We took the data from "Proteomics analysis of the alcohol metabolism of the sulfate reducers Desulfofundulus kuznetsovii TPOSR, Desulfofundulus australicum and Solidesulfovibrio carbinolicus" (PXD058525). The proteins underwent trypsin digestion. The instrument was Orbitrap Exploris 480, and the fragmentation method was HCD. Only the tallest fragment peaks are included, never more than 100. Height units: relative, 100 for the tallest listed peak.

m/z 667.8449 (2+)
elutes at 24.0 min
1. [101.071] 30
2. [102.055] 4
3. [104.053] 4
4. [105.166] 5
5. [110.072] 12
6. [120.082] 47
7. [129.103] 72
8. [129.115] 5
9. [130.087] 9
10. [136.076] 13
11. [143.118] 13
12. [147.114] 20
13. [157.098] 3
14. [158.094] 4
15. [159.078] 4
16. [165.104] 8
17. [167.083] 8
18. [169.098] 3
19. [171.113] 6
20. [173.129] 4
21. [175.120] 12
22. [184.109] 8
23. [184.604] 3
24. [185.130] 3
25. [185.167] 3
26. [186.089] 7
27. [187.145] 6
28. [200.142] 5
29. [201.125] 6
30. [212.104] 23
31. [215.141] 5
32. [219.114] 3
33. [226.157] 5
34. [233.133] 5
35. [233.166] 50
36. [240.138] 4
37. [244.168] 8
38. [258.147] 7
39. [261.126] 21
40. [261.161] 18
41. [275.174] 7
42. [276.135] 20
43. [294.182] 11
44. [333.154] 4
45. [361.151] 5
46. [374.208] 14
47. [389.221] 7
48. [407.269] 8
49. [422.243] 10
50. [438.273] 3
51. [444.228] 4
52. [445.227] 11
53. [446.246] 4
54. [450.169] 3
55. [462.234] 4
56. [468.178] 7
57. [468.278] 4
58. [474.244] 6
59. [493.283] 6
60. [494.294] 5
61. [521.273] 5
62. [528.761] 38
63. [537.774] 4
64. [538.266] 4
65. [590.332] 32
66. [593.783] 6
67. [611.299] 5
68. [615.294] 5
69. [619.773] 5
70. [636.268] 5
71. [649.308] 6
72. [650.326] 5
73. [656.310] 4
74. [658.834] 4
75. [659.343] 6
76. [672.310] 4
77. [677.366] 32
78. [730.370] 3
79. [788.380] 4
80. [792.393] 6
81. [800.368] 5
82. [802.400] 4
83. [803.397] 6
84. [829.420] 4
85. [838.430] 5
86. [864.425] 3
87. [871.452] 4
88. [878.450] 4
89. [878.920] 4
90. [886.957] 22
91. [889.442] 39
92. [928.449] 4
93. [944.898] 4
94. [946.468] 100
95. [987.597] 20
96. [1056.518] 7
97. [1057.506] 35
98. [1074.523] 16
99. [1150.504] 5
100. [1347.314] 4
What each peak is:
- 101.071: Imm-Q
- 120.082: Imm-F
- 129.103: y1-H2O
- 130.087: y1-NH3
- 147.114: y1
- 158.094: internal QG-CO
- 169.098: internal PA
- 186.089: internal QG
- 219.114: internal AF
- 233.166: a2
- 258.147: y2-NH3
- 261.161: b2
- 275.174: y2
- 276.135: internal FQ
- 389.221: b3
- 422.243: y3
- 444.228: internal PAFQ
- 445.227: y8^2
- 446.246: b4
- 493.283: y4
- 528.761: y10-H2O^2
- 537.774: y10^2
- 590.332: y5
- 611.299: y11^2
- 658.834: p-H2O^2
- 677.366: y6
- 792.393: y7
- 889.442: y8
- 928.449: y9-H2O
- 946.468: y9
- 1056.518: y10-H2O
- 1057.506: y10-NH3
- 1074.523: y10
Candidate peptides:
#1 IFQGPDSPAFQK [firm]
PTMs: none | Elemental formula: C62H91N15O18 | Theoretical neutral mass: 1333.6667 Da | Cleavages seen: 11 of 11 | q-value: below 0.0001 | Source protein: Ribosomal RNA large subunit methyltransferase E (rlmE, A0A4P6HZT8) | Position in protein: 152-163 | Neutral mass: 1333.675 Da | Order taken from the database: none